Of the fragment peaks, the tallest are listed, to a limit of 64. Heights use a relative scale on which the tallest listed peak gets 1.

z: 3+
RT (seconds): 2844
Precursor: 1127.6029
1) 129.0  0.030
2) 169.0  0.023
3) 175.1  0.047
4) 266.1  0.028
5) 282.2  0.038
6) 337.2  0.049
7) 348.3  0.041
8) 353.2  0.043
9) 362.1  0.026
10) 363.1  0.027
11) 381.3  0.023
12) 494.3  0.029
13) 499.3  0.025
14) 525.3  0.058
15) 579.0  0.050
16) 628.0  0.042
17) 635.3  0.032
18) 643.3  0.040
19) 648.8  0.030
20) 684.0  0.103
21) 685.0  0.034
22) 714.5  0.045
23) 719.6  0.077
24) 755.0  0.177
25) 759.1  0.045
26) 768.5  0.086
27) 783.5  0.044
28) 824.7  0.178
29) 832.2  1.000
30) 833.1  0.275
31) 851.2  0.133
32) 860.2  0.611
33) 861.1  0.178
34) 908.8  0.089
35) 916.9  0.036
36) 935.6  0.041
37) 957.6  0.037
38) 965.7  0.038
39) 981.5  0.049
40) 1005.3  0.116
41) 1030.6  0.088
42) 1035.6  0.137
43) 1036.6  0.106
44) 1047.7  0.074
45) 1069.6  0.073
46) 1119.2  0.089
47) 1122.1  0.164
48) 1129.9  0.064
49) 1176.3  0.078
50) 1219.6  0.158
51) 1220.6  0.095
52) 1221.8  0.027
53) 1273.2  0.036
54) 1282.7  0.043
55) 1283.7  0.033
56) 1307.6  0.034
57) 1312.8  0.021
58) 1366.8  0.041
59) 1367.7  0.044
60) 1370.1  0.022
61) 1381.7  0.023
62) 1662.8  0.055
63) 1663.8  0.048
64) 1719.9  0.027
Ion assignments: 362.1 -> y3 | 525.3 -> y4 | 768.5 -> y7 | 981.5 -> y9 | 1282.7 -> y12 | 1381.7 -> y13 | 1662.8 -> y16 | 832.2 -> y16++ | 1176.3 -> y24++ | 348.3 -> b3 | 643.3 -> b6 | 714.5 -> b7 | 1030.6 -> b10 | 1366.8 -> b14 | 684.0 -> b14++ | 824.7 -> b17++ | 860.2 -> b18++ | 908.8 -> b19++ | 129.0 -> y1-H2O | 851.2 -> b18-H2O++ | 1122.1 -> precursor-H2O+++ | 1283.7 -> y12 iso1 | 1663.8 -> y16 iso1
Candidate sequences:
- LPHSAHASTKPPAAPALAPPSVLSTNVGSVYNTK: high, 90%
Chemical formula: C151H242N42O46
Monoisotopic mass: 3379.7888 Da
Error: -0.6 ppm
Matched intensity: 54%
Backbone bonds with an ion: 14 of 33
Order taken from the database: L1-H3, S4-H6, S8-K10, P11-A14, P15-L17, P20-S21, L23-T25, N26-V27, G28-V30, N32-K34

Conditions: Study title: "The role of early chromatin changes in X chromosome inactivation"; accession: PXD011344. The sample originates from Mus musculus. Proteolysis: trypsin. Data were collected with HCD fragmentation on Orbitrap Fusion. The fragment scans are low resolution (about ±0.5 m/z).